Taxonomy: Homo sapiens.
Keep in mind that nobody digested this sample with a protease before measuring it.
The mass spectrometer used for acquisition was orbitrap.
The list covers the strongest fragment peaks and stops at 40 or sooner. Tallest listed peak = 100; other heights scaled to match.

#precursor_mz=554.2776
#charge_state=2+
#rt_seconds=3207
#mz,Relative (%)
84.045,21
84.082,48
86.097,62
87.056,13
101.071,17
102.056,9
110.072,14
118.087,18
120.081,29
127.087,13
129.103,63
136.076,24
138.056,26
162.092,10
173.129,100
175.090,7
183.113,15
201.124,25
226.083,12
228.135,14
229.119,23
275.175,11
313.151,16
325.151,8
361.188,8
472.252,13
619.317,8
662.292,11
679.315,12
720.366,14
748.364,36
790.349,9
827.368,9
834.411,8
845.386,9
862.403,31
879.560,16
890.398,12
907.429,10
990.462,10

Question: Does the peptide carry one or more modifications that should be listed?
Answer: The answer is no.

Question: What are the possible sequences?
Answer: SLDRFENQV
Probability: 99%

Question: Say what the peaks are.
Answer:
173.129: a2
86.097: imm L/I
748.364: b6
862.403: b7
120.081: imm F
201.124: b2
229.119: y2-NH3
84.045: imm E-H2O
118.087: y1
101.071: imm Q
183.113: b2-H2O
720.366: a6
228.135: y2-H2O
87.056: imm N
472.252: b4
890.398: y7-NH3
907.429: y7
990.462: b8
102.056: imm E
845.386: b7-NH3
834.411: a7
619.317: b5